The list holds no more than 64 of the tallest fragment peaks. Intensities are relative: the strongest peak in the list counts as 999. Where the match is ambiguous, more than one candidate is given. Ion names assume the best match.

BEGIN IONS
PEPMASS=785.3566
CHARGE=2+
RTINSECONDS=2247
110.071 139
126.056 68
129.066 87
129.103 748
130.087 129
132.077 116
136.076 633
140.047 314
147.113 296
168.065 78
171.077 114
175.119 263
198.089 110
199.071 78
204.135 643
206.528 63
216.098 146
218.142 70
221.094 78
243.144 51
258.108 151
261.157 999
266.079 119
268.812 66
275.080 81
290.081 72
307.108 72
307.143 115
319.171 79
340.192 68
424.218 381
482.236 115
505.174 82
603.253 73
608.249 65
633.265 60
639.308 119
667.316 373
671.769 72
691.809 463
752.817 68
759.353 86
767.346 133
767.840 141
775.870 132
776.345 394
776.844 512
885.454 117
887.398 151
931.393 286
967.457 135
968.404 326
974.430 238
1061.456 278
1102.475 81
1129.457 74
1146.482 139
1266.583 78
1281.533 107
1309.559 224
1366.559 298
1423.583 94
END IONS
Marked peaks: {"b2": 129.066, "y1-H2O": 129.103, "y1-NH3": 130.087, "Y immonium": 136.076, "y1": 147.113, "internal NT-H2O": 198.089, "y2": 204.135, "internal NT": 216.098, "internal YG": 221.094, "y3-H2O": 243.144, "b3": 258.108, "y3": 261.157, "y4": 424.218, "b6": 603.253, "y6": 639.308, "b7": 759.353, "parent-H2O++": 776.345, "parent-NH3++": 776.844, "b9": 931.393, "y9": 967.457, "b11-NH3": 1129.457, "b11": 1146.482, "b12": 1309.559, "b13": 1366.559, "b14": 1423.583}
First choice: AGEMVDRGDNTYGGK, firm
Calculated monoisotopic mass: 1568.6889 Da
Precursor mass error: +6.2 ppm
Share of listed intensity explained: 58%
Bond coverage: 9 of 14
Source protein: Sterol carrier protein 2 (NEMVEDRAFT_v1g207642, A7S6P2)
Residues whose order the peaks leave open: A1-G2, M4-D6, G8-D9, N10-T11

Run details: In terms of species, the sample is from Nematostella vectensis. Three female polyps per tube frozen in liquid nitrogen, lysed in 8 M urea/400 mM ammonium bicarbonate, centrifuged, BCA assay; 10 µg protein analysed by LC-MS/MS on Q Exactive Plus, label-free quantification, technical triplicates. Sample details: material: whole polyps (3 females pooled); strain: North Carolina population; treatment: control (20 °C, normal conditions). Digestion enzyme: trypsin. Fragmentation used: HCD.